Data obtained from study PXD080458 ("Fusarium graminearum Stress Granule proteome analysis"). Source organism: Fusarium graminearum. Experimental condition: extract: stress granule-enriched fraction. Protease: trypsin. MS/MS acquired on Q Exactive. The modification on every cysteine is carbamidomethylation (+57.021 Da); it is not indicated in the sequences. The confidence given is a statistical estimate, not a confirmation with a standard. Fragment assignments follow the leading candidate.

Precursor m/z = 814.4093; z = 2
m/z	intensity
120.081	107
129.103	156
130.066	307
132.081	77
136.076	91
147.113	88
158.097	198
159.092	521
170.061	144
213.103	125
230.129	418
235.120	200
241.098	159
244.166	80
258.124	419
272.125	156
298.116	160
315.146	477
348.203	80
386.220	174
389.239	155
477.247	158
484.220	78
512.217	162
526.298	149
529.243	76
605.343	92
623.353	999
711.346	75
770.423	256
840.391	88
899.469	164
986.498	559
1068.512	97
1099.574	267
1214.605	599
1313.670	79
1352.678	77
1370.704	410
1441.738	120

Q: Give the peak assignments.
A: 147.113 is y1 +K; 389.239 is y3 +LE; 526.298 is y4 +H; 623.353 is y5 +P; 770.423 is y6 +F; 899.469 is y7 +E; 986.498 is y8 +S; 1099.574 is y9 +L; 1214.605 is y10 +D; 1313.670 is y11 +V; 1370.704 is y12 +G; 1441.738 is y13 +A; 258.124 is b2 +WA; 315.146 is b3 +G; 529.243 is b5 +VD; 1352.678 is b12; 129.103 is y1-H2O; 605.343 is y5-H2O; 711.346 is b7-H2O; 840.391 is b8-H2O; 230.129 is a2; 235.120 is internal PH; 272.125 is internal GVD; 348.203 is internal PHL; 477.247 is internal PHLE; 120.081 is immonium F; 159.092 is immonium W

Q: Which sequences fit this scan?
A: WAGVDLSEFPHLEK, 99%

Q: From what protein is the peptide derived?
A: Glutathione S-transferase (FUG_LOCUS511876, A0A4U9EYM9, Gibberella zeae), residues 199 to 212.

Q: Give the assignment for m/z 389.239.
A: Assignment for m/z 389.239: y3, i.e. the last 3 residues (LEK), charge 1+.